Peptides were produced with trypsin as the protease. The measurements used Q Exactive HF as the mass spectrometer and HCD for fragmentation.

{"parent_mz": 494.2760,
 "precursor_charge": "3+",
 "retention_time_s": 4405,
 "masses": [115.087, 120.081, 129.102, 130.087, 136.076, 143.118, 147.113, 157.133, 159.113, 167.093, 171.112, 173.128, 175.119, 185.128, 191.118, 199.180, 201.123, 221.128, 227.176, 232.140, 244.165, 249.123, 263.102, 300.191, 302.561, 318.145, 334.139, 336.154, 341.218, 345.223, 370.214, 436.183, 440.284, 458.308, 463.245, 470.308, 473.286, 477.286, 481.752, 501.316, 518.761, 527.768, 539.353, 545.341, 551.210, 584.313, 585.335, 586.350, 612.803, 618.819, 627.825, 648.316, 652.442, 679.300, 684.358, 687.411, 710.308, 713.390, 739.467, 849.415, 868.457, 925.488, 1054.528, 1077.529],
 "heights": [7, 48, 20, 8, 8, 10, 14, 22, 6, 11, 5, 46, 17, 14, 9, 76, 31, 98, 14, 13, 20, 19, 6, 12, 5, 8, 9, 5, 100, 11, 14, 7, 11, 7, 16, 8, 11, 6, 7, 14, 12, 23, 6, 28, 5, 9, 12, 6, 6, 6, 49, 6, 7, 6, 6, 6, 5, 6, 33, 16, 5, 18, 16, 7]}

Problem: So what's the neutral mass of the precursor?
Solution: The m/z less the proton mass (1.00728), all multiplied by 3, is 1479.806 Da.

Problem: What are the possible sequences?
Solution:
- LISLEGEH[Carbamidomethyl]SIIGR (strong)

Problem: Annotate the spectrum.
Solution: y1 = 175.119 | a2 = 199.180 | b2 = 227.176 | y2 = 232.140 | y3 = 345.223 | y6 2+ = 370.214 | y4 = 458.308 | y8 2+ = 463.245 | y9-H2O 2+ = 518.761 | y9 2+ = 527.768 | y5 = 545.341 | y10 2+ = 584.313 | y11-H2O 2+ = 618.819 | y11 2+ = 627.825 | y7 = 868.457 | y8 = 925.488 | y9 = 1054.528